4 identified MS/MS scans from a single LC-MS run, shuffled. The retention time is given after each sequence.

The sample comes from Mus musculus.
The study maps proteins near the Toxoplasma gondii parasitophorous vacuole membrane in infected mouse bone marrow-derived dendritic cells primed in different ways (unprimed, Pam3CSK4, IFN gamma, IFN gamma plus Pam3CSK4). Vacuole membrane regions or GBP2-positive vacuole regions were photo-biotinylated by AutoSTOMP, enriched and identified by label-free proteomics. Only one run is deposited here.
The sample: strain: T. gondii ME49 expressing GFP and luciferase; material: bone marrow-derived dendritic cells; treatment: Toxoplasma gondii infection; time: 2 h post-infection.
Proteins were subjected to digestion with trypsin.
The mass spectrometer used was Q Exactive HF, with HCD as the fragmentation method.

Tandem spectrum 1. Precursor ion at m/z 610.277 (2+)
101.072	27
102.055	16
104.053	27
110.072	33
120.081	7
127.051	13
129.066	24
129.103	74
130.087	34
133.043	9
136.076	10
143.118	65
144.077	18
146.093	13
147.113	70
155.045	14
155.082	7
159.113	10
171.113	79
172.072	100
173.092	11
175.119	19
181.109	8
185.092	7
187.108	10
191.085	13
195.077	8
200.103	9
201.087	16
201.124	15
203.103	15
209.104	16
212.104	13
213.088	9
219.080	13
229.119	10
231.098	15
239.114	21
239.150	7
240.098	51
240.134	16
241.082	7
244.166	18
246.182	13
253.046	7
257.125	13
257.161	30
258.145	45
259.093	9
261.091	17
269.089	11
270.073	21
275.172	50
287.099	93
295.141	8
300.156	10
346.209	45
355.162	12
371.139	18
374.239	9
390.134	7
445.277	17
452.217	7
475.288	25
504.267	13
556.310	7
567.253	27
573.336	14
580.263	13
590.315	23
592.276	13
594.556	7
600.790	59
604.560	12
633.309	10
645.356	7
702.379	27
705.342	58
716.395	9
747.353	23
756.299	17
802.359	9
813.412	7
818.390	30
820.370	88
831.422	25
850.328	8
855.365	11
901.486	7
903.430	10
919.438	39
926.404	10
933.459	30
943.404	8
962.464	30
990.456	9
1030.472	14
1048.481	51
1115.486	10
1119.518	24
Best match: NGDIDN[+0.9840]DTVQK (confidence 99%)
Ions assigned:
101.07 → imm(Q)
129.10 → y1-H2O
130.09 → y1-NH3
144.08 → a2
147.11 → y1
155.05 → b2-NH3
172.07 → b2
257.16 → y2-H2O
258.15 → y2-NH3
269.09 → b3-H2O
270.07 → b3-NH3
275.17 → y2
287.10 → b3
374.24 → y3
475.29 → y4
590.32 → y5
705.34 → y6
802.36 → y7-H2O
820.37 → y7
933.46 → y8
1030.47 → y9-H2O
1048.48 → y9
Recorded at 19.6 min

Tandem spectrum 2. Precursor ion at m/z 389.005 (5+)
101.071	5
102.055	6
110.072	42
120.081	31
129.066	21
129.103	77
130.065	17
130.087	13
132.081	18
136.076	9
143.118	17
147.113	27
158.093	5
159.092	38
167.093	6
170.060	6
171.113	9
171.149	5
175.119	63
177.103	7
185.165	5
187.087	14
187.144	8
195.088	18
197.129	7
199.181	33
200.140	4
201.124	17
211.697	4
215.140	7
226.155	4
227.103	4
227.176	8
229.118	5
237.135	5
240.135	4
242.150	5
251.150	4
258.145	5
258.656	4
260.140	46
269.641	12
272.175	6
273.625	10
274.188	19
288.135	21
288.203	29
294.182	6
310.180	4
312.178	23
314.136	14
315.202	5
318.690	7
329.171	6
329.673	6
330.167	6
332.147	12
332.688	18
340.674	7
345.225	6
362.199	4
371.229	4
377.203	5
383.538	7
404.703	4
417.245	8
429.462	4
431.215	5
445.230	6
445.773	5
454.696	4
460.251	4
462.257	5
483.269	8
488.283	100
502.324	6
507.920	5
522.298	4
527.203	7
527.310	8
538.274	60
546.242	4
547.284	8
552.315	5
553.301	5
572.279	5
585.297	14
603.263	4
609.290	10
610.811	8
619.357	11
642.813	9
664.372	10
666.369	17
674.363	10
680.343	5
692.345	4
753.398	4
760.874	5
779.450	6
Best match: LLGHHVN[+0.9840]GM[+15.9949]WLKPEHR (confidence 99%)
Ions assigned:
102.06 → imm(E)
110.07 → imm(H)
158.09 → y1-NH3
159.09 → imm(W)
175.12 → y1
199.18 → a2
227.18 → b2
258.15 → b7 3+
269.64 → y4 2+
312.18 → y2
332.15 → internal-GHH
431.22 → internal-GHHV
445.23 → internal-LGHH
483.27 → y7 2+
538.27 → y4
553.30 → y9-CH4SO 2+
572.28 → y14 3+
585.30 → y9 2+
610.81 → y10-CH4SO 2+
642.81 → y10 2+
666.37 → y5
692.35 → y11 2+
760.87 → y12 2+
779.45 → y6
Recorded at 31.0 min

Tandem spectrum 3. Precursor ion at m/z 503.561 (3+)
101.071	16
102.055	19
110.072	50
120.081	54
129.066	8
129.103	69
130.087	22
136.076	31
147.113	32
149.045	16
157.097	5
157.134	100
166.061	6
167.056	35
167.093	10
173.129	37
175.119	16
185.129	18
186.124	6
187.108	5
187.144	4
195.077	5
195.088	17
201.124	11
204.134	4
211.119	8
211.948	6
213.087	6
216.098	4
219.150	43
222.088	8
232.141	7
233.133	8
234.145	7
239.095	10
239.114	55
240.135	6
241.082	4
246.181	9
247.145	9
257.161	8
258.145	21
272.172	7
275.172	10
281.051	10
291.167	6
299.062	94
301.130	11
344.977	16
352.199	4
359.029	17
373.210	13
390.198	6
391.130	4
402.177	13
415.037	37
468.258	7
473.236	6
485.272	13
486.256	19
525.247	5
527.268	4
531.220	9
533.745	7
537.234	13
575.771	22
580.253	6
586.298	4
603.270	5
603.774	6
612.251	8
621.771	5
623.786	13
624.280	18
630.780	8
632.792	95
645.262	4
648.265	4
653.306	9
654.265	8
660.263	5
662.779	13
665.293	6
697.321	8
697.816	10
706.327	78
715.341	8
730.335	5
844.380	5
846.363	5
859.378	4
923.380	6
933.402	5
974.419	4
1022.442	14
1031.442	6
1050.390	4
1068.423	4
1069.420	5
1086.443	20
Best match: AITHYEEQM[+15.9949]N[+0.9840]QK (confidence 99%)
Ions assigned:
101.07 → imm(Q)
102.06 → imm(E)
110.07 → imm(H)
129.10 → y1-H2O
130.09 → y1-NH3
136.08 → imm(Y)
147.11 → y1
157.13 → a2
185.13 → b2
257.16 → y2-H2O
258.15 → y2-NH3
275.17 → y2
352.20 → internal-ITH
390.20 → y3
391.13 → internal-QM[+15.9949]N[+0.9840]
402.18 → internal-THY
473.24 → y4-CH4SO
531.22 → internal-THYE
537.23 → y4
580.25 → y9-CH4SO 2+
586.30 → b5
612.25 → y9 2+
630.78 → y10-CH4SO 2+
648.27 → y5-NH3
654.27 → y10-NH3 2+
662.78 → y10 2+
665.29 → y5
715.34 → b6
730.34 → y6-CH4SO
844.38 → b7
859.38 → y7-CH4SO
923.38 → y7
1022.44 → y8-CH4SO
1068.42 → y8-H2O
1069.42 → y8-NH3
1086.44 → y8
Recorded at 17.8 min

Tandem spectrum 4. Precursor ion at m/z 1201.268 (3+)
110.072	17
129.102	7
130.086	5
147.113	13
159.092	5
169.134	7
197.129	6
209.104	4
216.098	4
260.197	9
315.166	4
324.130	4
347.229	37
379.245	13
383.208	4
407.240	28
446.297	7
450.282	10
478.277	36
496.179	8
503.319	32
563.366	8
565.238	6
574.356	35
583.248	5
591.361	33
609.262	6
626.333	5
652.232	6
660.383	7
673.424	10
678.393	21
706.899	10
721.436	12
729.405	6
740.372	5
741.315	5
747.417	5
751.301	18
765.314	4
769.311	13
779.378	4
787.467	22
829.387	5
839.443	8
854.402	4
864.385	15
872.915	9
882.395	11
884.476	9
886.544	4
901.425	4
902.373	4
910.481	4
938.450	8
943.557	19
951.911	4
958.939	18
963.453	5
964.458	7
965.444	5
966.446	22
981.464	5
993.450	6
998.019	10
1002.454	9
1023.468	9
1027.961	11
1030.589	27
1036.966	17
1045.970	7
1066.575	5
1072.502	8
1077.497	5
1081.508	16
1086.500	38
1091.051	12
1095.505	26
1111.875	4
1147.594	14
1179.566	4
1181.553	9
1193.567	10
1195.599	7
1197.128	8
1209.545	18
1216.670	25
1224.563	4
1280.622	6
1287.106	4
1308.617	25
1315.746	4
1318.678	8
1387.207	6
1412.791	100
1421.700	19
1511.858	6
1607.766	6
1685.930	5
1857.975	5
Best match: LGVHALSC[+47.9847]HGWVLGEHGDSSVPVWSGVNVAGVSLK (confidence 90%)
Ions assigned:
110.07 → imm(H)
129.10 → y1-H2O
130.09 → y1-NH3
147.11 → y1
159.09 → imm(W)
169.13 → internal-VP-CO
197.13 → internal-VP
209.10 → internal-HA
260.20 → y2
315.17 → internal-AGVS
324.13 → internal-GEH
347.23 → y3
379.25 → a4
383.21 → internal-PVW
407.24 → b4
446.30 → y4
450.28 → a5
478.28 → b5
503.32 → y5
563.37 → a6
574.36 → y6
591.36 → b6
626.33 → internal-PVWSGV
660.38 → b7-H2O
673.42 → y7
678.39 → b7
706.90 → y14 2+
787.47 → y8
829.39 → b8
872.92 → b16 2+
886.54 → y9
901.43 → b17 2+
938.45 → a9
943.56 → y10
958.94 → b18 2+
966.45 → b9
993.45 → b19-H2O 2+
998.02 → y20 2+
1002.45 → b19 2+
1023.47 → b10
1030.59 → y11
1036.97 → b20-H2O 2+
1045.97 → b20 2+
1086.50 → b21-H2O 2+
1091.05 → y22 2+
1095.51 → b21 2+
1147.59 → y23 2+
1181.55 → a11
1193.57 → b23 2+
1195.60 → precursor-NH3 3+
1197.13 → y24 2+
1209.55 → b11
1216.67 → y12
1280.62 → a12
1308.62 → b12
1315.75 → y13
1318.68 → y26 2+
1387.21 → y27 2+
1412.79 → y14
1421.70 → b13
1511.86 → y15
1607.77 → b15
1685.93 → y17
1857.98 → y19
Recorded at 62.5 min